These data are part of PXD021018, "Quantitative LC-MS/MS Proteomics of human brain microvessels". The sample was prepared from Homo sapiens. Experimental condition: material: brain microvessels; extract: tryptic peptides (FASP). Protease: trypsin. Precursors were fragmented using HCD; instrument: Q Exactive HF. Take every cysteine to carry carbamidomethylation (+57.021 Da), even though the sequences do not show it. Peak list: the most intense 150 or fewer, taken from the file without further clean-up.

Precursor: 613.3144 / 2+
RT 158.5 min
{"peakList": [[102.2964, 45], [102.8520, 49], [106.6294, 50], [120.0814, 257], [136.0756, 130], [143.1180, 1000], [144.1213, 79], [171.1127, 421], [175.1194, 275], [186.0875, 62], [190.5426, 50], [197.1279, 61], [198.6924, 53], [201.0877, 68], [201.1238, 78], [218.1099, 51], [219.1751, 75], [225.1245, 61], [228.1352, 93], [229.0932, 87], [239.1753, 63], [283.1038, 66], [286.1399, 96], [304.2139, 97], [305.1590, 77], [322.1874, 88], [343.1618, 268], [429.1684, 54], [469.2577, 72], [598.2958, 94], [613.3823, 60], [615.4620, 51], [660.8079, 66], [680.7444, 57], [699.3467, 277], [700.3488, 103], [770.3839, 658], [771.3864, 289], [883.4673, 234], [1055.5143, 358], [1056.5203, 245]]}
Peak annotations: a2 at 143.1180, y6 at 770.3839, b2 at 171.1127, y9 at 1055.5143, y6 M+1 at 771.3864, y5 at 699.3467, y1 at 175.1194, b4 at 343.1618, immonium F at 120.0814, y9 M+1 at 1056.5203, y7 at 883.4673, y5 M+1 at 700.3488, int(LGD) at 286.1399, y4 at 598.2958, b3 at 228.1352, y2 at 322.1874, a2 M+1 at 144.1213, y2-NH3 at 305.1590, y3 at 469.2577
Candidate peptides:
1. GLGDIATEFFR | 0.99
Mods: none | Monoisotopic mass: 1224.6139 Da | Mass error: +0.3 ppm | Bonds covered: 9 of 10 | Protein match: Ras-interacting protein 1 (RASIP1, Q5U651) | Location: 820-830 | Species: Homo sapiens | Measured neutral mass: 1224.614 Da | Stretches of unproven order: G1-L2